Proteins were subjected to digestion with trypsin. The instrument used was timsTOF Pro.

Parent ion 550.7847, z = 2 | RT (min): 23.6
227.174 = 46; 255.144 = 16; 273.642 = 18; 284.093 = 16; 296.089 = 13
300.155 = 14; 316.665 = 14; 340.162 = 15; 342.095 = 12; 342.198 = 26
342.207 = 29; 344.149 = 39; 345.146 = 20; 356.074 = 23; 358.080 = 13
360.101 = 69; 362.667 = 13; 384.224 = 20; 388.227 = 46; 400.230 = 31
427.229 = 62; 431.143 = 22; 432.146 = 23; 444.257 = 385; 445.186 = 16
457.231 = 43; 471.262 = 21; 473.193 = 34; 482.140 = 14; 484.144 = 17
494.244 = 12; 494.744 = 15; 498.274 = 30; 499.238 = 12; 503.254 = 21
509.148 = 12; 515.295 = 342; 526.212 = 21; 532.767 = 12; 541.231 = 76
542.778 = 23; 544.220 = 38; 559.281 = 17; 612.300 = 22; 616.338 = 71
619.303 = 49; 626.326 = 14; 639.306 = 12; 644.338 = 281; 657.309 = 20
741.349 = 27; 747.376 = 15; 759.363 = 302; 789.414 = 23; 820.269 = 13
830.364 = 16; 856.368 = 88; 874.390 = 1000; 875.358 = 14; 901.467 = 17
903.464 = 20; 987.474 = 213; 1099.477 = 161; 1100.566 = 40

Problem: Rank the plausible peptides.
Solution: LLDDEAPTAR
Confidence: firm
Close rivals: n/a

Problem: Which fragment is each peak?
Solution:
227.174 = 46 [b2]; 255.144 = 16 [n/a]; 273.642 = 18 [n/a]; 284.093 = 16 [n/a]; 296.089 = 13 [n/a]
300.155 = 14 [n/a]; 316.665 = 14 [n/a]; 340.162 = 15 [n/a]; 342.095 = 12 [n/a]; 342.198 = 26 [b3]
342.207 = 29 [n/a]; 344.149 = 39 [n/a]; 345.146 = 20 [n/a]; 356.074 = 23 [n/a]; 358.080 = 13 [n/a]
360.101 = 69 [n/a]; 362.667 = 13 [n/a]; 384.224 = 20 [n/a]; 388.227 = 46 [n/a]; 400.230 = 31 [n/a]
427.229 = 62 [y4-NH3]; 431.143 = 22 [DDEA internal]; 432.146 = 23 [n/a]; 444.257 = 385 [y4]; 445.186 = 16 [n/a]
457.231 = 43 [b4]; 471.262 = 21 [n/a]; 473.193 = 34 [n/a]; 482.140 = 14 [n/a]; 484.144 = 17 [n/a]
494.244 = 12 [y9(2+)]; 494.744 = 15 [y9(2+) iso1]; 498.274 = 30 [y5-NH3]; 499.238 = 12 [n/a]; 503.254 = 21 [n/a]
509.148 = 12 [n/a]; 515.295 = 342 [y5]; 526.212 = 21 [n/a]; 532.767 = 12 [n/a]; 541.231 = 76 [n/a]
542.778 = 23 [n/a]; 544.220 = 38 [n/a]; 559.281 = 17 [n/a]; 612.300 = 22 [n/a]; 616.338 = 71 [n/a]
619.303 = 49 [n/a]; 626.326 = 14 [y6-H2O]; 639.306 = 12 [b6-H2O]; 644.338 = 281 [y6]; 657.309 = 20 [b6]
741.349 = 27 [y7-H2O]; 747.376 = 15 [n/a]; 759.363 = 302 [y7]; 789.414 = 23 [n/a]; 820.269 = 13 [n/a]
830.364 = 16 [n/a]; 856.368 = 88 [n/a]; 874.390 = 1000 [y8]; 875.358 = 14 [n/a]; 901.467 = 17 [n/a]
903.464 = 20 [n/a]; 987.474 = 213 [y9]; 1099.477 = 161 [n/a]; 1100.566 = 40 [n/a]

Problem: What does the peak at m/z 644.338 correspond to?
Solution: The ion observed at m/z 644.338 is y6. It represents the last 6 residues (EAPTAR), charge 1+.

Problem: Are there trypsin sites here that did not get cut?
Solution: None were missed.